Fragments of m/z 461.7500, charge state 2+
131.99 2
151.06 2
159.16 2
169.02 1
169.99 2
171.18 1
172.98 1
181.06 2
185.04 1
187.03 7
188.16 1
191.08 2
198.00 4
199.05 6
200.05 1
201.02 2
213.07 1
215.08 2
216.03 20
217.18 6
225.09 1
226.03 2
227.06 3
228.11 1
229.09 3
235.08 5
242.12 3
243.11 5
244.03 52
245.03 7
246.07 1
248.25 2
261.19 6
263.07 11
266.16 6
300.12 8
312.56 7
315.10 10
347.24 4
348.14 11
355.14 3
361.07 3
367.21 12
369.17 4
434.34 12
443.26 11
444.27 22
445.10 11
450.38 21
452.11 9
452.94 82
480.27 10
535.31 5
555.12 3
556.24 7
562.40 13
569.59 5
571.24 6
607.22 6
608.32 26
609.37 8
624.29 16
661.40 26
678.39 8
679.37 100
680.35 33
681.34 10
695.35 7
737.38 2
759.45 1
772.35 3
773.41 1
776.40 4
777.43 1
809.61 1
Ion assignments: 266.16: y2+ +DK[Label:2H(4)], 367.21: y3+ +T, 480.27: y4+ +L, 608.32: y5+ +Q, 679.37: y6+ +A, 244.03: b2+ +GW, 315.10: b3+ +A, 443.26: b4+ +Q, 556.24: b5+ +L, 772.35: b7+ +TD, 661.40: y6-H2O+, 216.03: a2+, 452.94: parent-H2O++, 609.37: y5+ isotope, 680.35: y6+ isotope, 773.41: b7+ isotope
Match: GWAQLTDK[Label:2H(4)], 0.99
Calculated monoisotopic mass: 921.4858 Da
Mass error: -0.4 ppm
Measured neutral mass: 921.485 Da

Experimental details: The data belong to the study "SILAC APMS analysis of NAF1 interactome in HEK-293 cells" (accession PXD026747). This one is from Homo sapiens. The sample: strain: Flp-In T-REx 293; material: cells; time: 3 h induction. Enzyme used for proteolysis: trypsin. Instrument | LTQ Orbitrap Elite. Fragments were measured at unit resolution, so match them within 0.5 m/z.